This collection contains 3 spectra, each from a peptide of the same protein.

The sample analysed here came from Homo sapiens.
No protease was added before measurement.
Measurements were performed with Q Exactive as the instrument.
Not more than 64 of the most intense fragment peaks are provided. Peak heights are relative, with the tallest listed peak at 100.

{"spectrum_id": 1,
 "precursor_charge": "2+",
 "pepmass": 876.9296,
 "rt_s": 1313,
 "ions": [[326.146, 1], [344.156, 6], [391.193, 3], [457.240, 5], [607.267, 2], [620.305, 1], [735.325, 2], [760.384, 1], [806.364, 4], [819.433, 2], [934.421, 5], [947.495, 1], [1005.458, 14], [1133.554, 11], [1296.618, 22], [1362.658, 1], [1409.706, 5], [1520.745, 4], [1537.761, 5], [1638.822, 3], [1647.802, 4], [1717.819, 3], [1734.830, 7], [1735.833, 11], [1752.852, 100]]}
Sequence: NTQIYKAQAQTDRES
Reliability: secure
Matched peaks: b3-H2O at 326.146, b3 at 344.156, y3 at 391.193, b4 at 457.240, y5 at 607.267, b5 at 620.305, y6 at 735.325, y13-H2O^2 at 760.384, y7 at 806.364, b7 at 819.433, y8 at 934.421, b8 at 947.495, y9 at 1005.458, y10 at 1133.554, y11 at 1296.618, b12 at 1362.658, y12 at 1409.706, y13-NH3 at 1520.745, y13 at 1537.761, b14 at 1647.802, parent at 1752.852

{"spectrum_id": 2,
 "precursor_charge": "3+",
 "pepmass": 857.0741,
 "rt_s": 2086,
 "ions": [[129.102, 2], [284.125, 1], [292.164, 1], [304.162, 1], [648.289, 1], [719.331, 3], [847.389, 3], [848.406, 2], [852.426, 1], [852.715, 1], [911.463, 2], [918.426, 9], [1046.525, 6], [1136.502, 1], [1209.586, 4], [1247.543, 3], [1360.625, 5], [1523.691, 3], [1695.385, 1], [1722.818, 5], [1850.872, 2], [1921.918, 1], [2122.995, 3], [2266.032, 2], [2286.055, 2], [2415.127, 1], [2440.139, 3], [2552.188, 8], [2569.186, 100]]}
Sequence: GPEYWDRNTQIYKAQAQTDRE
Reliability: secure
Matched peaks: b3 at 284.125, y2 at 304.162, y5 at 648.289, y6 at 719.331, y7 at 847.389, y15^2 at 911.463, y8 at 918.426, y9 at 1046.525, y10 at 1209.586, b10 at 1247.543, b11 at 1360.625, b12 at 1523.691, b14 at 1722.818, b15 at 1850.872, b16 at 1921.918, b19 at 2266.032, y19 at 2415.127

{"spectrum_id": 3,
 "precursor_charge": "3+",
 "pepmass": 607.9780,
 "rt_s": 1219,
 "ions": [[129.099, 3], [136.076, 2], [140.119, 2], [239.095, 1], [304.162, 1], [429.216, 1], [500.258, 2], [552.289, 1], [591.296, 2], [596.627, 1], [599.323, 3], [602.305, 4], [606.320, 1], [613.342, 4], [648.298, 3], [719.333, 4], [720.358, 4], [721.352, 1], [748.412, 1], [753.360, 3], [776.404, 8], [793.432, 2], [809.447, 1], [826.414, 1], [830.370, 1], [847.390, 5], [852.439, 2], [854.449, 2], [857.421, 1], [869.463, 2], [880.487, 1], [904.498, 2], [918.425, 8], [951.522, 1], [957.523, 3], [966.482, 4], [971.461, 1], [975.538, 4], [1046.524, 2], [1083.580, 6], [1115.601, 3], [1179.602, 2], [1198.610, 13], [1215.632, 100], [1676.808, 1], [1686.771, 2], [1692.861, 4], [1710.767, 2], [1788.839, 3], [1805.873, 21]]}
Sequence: RNTQIYKAQAQTDRE
Reliability: secure
Matched peaks: imm. Y at 136.076, y2 at 304.162, b4 at 500.258, parent-NH3^3 at 602.305, b5 at 613.342, y5 at 648.298, y6 at 719.333, a6 at 748.412, b6 at 776.404, y7-NH3 at 830.370, y7 at 847.390, b7 at 904.498, y8 at 918.425, b8-H2O at 957.523, b8 at 975.538, y9 at 1046.524

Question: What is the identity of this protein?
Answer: HLA class I histocompatibility antigen, B alpha chain (HLA-B, P01889).

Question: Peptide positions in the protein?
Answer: GPEYWDRNTQIYKAQAQTDRE (80-100), RNTQIYKAQAQTDRE (86-100), NTQIYKAQAQTDRES (87-101).

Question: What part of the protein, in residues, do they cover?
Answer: They account for 22 of the protein's 362 residues (6%).